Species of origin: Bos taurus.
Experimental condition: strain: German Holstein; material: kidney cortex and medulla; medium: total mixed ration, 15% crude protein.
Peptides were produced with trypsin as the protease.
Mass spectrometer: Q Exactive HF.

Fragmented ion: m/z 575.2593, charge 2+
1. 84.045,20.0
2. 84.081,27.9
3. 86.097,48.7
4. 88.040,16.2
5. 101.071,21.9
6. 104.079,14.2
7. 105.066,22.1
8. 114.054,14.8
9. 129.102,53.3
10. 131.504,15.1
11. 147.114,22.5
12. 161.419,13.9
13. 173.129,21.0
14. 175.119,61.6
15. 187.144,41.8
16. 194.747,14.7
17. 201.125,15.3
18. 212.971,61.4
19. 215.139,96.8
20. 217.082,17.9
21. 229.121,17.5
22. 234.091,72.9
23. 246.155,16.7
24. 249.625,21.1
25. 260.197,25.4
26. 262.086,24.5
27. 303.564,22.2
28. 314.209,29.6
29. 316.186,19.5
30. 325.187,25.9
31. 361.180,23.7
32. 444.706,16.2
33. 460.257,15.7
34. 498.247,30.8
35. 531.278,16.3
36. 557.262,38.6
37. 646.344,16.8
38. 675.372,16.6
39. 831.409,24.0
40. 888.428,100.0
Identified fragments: immonium L/I = 86.10, immonium D = 88.04, y1 = 175.12, a2 = 234.09, b2 = 262.09, y3 = 361.18, y4 = 498.25, y7 = 831.41, y8 = 888.43
Best candidate: SC(+71.04)GGYLHADR - 98%
Formula: C47H72N16O16S
Mass error: +0.7 ppm
Matched intensity: 34%
Cleavages seen: 5 of 9
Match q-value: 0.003
Organism: Bos taurus
Order not fixed by the main ion series: S1-C2, G4-L6, A8-D9